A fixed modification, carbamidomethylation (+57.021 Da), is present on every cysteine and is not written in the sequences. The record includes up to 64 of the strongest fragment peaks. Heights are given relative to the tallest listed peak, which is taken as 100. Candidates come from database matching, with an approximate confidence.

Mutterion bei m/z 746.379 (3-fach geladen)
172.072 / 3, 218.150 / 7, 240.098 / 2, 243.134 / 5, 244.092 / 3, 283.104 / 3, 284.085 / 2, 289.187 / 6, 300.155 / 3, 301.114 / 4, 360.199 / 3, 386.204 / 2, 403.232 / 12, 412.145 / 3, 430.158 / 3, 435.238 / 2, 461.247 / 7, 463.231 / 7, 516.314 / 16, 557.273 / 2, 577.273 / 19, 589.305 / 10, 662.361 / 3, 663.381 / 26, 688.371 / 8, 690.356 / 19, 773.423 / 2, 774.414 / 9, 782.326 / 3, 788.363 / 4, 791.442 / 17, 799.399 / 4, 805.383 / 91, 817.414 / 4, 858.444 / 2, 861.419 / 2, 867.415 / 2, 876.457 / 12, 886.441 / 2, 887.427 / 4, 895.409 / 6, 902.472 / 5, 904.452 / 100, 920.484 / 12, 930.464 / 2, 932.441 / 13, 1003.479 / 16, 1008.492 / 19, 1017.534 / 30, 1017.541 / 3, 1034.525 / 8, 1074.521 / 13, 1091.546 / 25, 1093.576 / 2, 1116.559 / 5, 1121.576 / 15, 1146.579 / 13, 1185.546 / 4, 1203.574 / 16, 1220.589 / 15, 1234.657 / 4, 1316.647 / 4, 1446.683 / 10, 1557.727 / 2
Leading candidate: ALCDQHGILLIADEVQTGAGR (0.90)
Modified residues: only the fixed ones
Molecular formula: C94H157N29O32S
Calculated monoisotopic mass: 2236.1270 Da
Explained intensity: 18%
Cleavages seen: 11 of 20
From protein: 5-aminovalerate aminotransferase DavT (davT, Q9I6M4)
Stretches of unproven order: A1-G7, G18-R21
Ions assigned:
- 360.199: y4
- 461.247: y5
- 589.305: y6
- 688.371: y7
- 782.326: b7
- 799.399: y8-H2O
- 817.414: y8
- 867.415: a8
- 895.409: b8
- 930.464: b17-H2O^2
- 932.441: y9
- 1003.479: y10
- 1008.492: b9
- 1093.576: a10
- 1116.559: y11
- 1121.576: b10
- 1234.657: b11

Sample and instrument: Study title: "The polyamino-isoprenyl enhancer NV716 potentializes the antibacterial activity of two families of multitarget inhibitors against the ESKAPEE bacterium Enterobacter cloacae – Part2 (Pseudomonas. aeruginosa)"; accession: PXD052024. Species of origin: Pseudomonas aeruginosa BWHPSA046. Experimental condition: strain: PAO1; material: total cell lysate; extract: streptavidin enrichment of desthiobiotin-clicked proteins. Cleavage enzyme: trypsin. Analysis was carried out on Q Exactive Plus. Charge deconvolution was applied to those fragments whose charge was readable.